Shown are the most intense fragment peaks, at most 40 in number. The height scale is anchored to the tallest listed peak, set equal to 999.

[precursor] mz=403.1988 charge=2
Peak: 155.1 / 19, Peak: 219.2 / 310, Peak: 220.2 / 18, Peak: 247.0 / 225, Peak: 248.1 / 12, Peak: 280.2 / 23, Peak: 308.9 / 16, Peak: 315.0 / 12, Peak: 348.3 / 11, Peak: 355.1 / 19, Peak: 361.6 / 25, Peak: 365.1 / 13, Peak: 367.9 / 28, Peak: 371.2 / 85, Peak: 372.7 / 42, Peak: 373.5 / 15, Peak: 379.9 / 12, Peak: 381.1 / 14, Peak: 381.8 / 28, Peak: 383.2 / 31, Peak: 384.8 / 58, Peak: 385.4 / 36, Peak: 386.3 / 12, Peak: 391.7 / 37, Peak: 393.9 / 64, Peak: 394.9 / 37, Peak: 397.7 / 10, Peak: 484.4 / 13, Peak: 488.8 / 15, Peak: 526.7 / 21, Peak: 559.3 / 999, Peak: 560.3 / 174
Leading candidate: M(ox)VPTADR
Assignment confidence: low, 60%
Observed mass: 804.383 Da
Peak assignments:
| m/z | ion |
|---|---|
| 559.3 | y5 |
| 280.2 | y5^2 |
| 247.0 | b2 |
| 219.2 | a2 |
| 560.3 | y5 iso1 |

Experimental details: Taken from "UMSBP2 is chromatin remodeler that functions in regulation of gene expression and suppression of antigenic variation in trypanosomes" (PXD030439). Sample species: Trypanosoma brucei. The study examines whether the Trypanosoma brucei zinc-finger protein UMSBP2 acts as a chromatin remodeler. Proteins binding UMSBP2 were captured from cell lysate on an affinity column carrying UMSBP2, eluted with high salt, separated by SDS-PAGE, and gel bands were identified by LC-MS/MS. Recorded for this sample: material: cell lysate; treatment: affinity pull-down with TbUMSBP2 bait; extract: high-salt eluate, SDS-PAGE gel band, tryptic digest. Digested with trypsin. The peptide ions were fragmented by CID; the mass spectrometer was LTQ Orbitrap. Expect fragment mass errors of up to 0.5 m/z.